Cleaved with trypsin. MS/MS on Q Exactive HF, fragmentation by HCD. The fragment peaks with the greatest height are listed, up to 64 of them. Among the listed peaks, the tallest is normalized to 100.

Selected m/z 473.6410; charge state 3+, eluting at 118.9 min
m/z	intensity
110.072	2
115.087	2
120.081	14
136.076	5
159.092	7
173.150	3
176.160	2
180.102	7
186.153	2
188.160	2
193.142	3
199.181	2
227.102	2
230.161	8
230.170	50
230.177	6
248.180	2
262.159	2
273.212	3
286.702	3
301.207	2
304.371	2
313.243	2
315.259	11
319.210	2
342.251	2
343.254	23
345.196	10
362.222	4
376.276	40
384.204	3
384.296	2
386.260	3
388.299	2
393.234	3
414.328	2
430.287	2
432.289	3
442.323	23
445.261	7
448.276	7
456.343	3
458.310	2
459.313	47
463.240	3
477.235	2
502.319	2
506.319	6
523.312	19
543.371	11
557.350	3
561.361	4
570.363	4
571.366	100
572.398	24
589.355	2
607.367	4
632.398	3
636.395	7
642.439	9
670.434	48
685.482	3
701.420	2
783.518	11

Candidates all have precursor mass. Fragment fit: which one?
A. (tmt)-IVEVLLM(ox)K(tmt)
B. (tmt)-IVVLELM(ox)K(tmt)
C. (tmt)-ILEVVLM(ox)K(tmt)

A, sequence (tmt)-IVEVLLM(ox)K(tmt). Matched ions (b and y): 9 for A, 7 for B and 7 for C.

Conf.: confident
Identified fragments: 230.161 y2-64^2; 230.170 tag ion; 262.159 y2^2; 315.259 a1; 343.254 b1; 376.276 y1; 414.328 a2; 442.323 b2; 459.313 y2-64; 523.312 y2; 543.371 a3; 571.366 b3; 572.398 y3-64; 636.395 y3; 642.439 a4; 670.434 b4; 685.482 y4-64; 783.518 b5